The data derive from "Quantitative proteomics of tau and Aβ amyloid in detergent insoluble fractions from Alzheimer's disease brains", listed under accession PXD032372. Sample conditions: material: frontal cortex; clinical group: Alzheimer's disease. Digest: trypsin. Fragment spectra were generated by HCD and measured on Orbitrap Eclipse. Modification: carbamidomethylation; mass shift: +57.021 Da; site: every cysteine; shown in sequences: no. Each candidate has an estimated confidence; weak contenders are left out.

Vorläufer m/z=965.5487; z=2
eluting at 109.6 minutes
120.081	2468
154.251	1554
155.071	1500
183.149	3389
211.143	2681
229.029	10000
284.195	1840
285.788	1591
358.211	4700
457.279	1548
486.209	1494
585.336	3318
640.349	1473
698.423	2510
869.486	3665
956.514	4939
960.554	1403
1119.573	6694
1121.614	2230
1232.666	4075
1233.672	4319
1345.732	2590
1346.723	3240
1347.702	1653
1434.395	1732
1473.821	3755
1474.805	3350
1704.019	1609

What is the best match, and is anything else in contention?
PLFVQLLYSPIENIQR
Chance of being right: 0.90

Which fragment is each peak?
immonium F (120.081), a2 (183.149), b2 (211.143), b3 (358.211), b4 (457.279), b5 (585.336), b6 (698.423), y7 (869.486), y8 (956.514), y9 (1119.573), y10 (1232.666), y10 M+1 (1233.672), y11 (1345.732), y12 (1473.821)